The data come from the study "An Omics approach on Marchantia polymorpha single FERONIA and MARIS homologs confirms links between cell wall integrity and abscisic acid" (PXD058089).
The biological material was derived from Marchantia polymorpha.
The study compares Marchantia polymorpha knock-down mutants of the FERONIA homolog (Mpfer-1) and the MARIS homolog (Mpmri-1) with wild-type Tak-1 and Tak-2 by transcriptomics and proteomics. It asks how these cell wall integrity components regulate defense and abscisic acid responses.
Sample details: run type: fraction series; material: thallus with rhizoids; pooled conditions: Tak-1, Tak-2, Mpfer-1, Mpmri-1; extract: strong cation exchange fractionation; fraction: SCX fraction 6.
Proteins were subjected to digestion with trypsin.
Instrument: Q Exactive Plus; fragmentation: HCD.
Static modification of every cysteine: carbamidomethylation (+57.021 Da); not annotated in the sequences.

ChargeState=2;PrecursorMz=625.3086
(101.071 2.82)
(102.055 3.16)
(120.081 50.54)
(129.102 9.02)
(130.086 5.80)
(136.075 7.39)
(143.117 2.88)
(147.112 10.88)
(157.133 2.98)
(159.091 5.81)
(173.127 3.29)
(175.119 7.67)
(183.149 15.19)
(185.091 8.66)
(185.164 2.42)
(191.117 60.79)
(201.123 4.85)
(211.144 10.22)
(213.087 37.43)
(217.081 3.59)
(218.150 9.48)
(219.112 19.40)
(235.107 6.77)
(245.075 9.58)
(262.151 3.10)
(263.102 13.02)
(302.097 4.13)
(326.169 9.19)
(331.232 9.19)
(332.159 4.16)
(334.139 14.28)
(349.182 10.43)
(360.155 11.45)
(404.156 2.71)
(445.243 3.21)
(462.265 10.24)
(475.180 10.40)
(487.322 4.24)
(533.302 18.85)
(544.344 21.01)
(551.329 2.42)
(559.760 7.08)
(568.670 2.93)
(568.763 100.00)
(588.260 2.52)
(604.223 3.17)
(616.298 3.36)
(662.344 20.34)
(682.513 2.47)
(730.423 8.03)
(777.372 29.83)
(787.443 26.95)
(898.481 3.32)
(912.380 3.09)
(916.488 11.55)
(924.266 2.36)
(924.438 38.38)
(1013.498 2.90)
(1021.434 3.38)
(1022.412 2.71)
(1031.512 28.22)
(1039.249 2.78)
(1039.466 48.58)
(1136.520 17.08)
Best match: LPDFDEALSSR - near certain
Mods: none | Chemical formula: C54H84N14O20 | Error: +3.2 ppm | Share of listed intensity explained: 64% | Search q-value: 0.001 | Measured neutral mass: 1248.603 Da
Annotated peaks:
(101.071 2.82) = ?
(102.055 3.16) = immonium E
(120.081 50.54) = immonium F
(129.102 9.02) = ?
(130.086 5.80) = ?
(136.075 7.39) = ?
(143.117 2.88) = ?
(147.112 10.88) = ?
(157.133 2.98) = ?
(159.091 5.81) = ?
(173.127 3.29) = int(LS-CO)
(175.119 7.67) = y1
(183.149 15.19) = a2
(185.091 8.66) = int(PD-CO)
(185.164 2.42) = ?
(191.117 60.79) = ?
(201.123 4.85) = int(LS)
(211.144 10.22) = b2
(213.087 37.43) = int(PD)
(217.081 3.59) = int(DE-CO)
(218.150 9.48) = ?
(219.112 19.40) = ?
(235.107 6.77) = int(DF-CO)
(245.075 9.58) = int(DE)
(262.151 3.10) = y2
(263.102 13.02) = int(DF)
(302.097 4.13) = ?
(326.169 9.19) = b3
(331.232 9.19) = ?
(332.159 4.16) = y3-NH3
(334.139 14.28) = ?
(349.182 10.43) = y3
(360.155 11.45) = int(PDF)
(404.156 2.71) = ?
(445.243 3.21) = y4-NH3
(462.265 10.24) = y4
(475.180 10.40) = int(PDFD)
(487.322 4.24) = ?
(533.302 18.85) = y5
(544.344 21.01) = ?
(551.329 2.42) = ?
(559.760 7.08) = y10-H2O++
(568.670 2.93) = ?
(568.763 100.00) = y10++
(588.260 2.52) = b5
(604.223 3.17) = int(PDFDE)
(616.298 3.36) = prec-H2O++
(662.344 20.34) = y6
(682.513 2.47) = ?
(730.423 8.03) = ?
(777.372 29.83) = y7
(787.443 26.95) = ?
(898.481 3.32) = ?
(912.380 3.09) = ?
(916.488 11.55) = ?
(924.266 2.36) = ?
(924.438 38.38) = y8
(1013.498 2.90) = ?
(1021.434 3.38) = ?
(1022.412 2.71) = ?
(1031.512 28.22) = ?
(1039.249 2.78) = ?
(1039.466 48.58) = y9
(1136.520 17.08) = y10